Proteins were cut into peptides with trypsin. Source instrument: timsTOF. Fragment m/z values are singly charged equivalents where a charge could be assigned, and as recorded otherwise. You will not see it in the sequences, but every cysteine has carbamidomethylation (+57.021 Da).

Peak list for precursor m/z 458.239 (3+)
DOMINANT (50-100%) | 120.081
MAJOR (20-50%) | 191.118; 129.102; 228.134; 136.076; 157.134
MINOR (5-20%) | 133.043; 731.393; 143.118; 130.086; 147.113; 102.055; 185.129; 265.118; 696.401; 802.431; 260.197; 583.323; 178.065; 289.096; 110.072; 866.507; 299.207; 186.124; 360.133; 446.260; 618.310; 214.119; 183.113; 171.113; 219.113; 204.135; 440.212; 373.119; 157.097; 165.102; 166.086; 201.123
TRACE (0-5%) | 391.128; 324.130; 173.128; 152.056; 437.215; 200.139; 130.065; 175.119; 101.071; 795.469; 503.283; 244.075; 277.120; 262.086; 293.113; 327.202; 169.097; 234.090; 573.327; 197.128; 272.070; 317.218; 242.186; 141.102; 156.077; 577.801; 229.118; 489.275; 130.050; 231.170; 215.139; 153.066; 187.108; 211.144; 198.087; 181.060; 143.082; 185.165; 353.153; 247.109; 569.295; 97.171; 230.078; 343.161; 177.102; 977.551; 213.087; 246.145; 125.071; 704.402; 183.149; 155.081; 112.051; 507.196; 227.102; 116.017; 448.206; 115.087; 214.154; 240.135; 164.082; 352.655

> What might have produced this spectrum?
AFCQAVLHGEIK (prob. 0.99)

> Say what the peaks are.
120.081 immonium F; 191.118 a2; 129.102 y1-H2O; 133.043 immonium C(cam); 130.086 y1-NH3; 147.113 y1; 102.055 immonium E; 696.401 y6; 260.197 y2; 583.323 y5; 110.072 immonium H; 866.507 y8; 360.133 int(CQA); 446.260 y4; 219.113 b2; 324.130 int(HGE); 437.215 int(LHGE); 101.071 immonium Q; 795.469 y7; 242.186 y2-H2O; 577.801 y10^2; 489.275 y9-NH3^2; 569.295 y10-NH3^2; 977.551 y9-NH3; 507.196 b4

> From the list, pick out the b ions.
b2 and b4.

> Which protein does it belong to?
Protein disulfide-isomerase A2 (Pdia2, D3Z6P0), residues 365 to 376.